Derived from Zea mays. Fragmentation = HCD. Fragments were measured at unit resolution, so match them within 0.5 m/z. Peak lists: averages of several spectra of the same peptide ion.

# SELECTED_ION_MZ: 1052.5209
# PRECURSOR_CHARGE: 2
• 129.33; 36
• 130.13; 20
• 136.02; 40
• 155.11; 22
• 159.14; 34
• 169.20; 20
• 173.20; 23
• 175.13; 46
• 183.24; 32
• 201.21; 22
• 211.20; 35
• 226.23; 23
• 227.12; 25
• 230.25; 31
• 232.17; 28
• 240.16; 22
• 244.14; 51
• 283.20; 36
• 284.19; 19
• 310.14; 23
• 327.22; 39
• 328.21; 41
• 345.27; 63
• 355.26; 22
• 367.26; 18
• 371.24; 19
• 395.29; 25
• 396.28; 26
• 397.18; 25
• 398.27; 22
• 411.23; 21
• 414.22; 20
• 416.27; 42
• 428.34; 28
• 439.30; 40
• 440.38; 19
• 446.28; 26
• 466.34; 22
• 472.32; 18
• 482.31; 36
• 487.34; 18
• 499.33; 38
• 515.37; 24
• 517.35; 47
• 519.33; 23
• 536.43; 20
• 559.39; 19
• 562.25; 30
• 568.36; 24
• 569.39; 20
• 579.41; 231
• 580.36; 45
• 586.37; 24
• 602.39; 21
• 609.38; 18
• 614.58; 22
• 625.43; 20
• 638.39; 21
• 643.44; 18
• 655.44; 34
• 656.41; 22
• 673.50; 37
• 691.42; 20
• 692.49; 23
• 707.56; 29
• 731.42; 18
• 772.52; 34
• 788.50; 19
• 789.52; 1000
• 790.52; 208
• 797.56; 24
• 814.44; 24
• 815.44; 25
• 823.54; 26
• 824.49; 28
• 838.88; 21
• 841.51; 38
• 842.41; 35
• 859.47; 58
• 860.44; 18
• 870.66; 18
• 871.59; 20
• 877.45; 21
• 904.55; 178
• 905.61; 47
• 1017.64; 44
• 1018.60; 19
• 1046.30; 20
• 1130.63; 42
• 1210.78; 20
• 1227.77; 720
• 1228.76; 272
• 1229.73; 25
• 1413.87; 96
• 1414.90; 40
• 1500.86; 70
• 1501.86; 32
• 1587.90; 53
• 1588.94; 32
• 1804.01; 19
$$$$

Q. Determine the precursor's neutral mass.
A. 2103.027 Da, the result of (m/z minus 1.00728) times 2.

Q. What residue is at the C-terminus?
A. R = arginine.

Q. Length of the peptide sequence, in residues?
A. Its length is 19 residues.

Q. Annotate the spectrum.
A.
| m/z | ion |
|---|---|
| 175.13 | y1 |
| 232.17 | y2 |
| 395.29 | y3 |
| 482.31 | y4 |
| 579.41 | y5 |
| 692.49 | y6 |
| 789.52 | y7 |
| 904.55 | y8 |
| 1017.64 | y9 |
| 1130.63 | y10 |
| 1227.77 | y11 |
| 614.58 | y11^2+ |
| 1413.87 | y12 |
| 707.56 | y12^2+ |
| 1500.86 | y13 |
| 1587.90 | y14 |
| 173.20 | b2 |
| 416.27 | b4 |
| 517.35 | b5 |
| 691.42 | b7 |
| 877.45 | b8 |
| 772.52 | y7-17 |
| 155.11 | b2-18 |
| 283.20 | b3-18 |
| 499.33 | b5-18 |
| 586.37 | b6-18 |
| 673.50 | b7-18 |
| 859.47 | b8-18 |
| 159.14 | imm W |
| 580.36 | y5 isotope |
| 790.52 | y7 isotope |
| 905.61 | y8 isotope |
| 1018.60 | y9 isotope |
| 1228.76 | y11 isotope |
| 1414.90 | y12 isotope |
| 1501.86 | y13 isotope |
| 1588.94 | y14 isotope |

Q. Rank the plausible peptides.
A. ATQDTSSWPLIDPLPSYGR
Confidence: 99%

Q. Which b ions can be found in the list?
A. b2, b4, b5, b7 and b8.

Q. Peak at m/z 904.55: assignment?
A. You are looking at y8 at m/z 904.55, which corresponds to the last 8 residues (DPLPSYGR), charge 1+.

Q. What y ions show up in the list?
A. y1, y2, y3, y4, y5, y6, y7, y8, y9, y10, y11, y12, y13 and y14.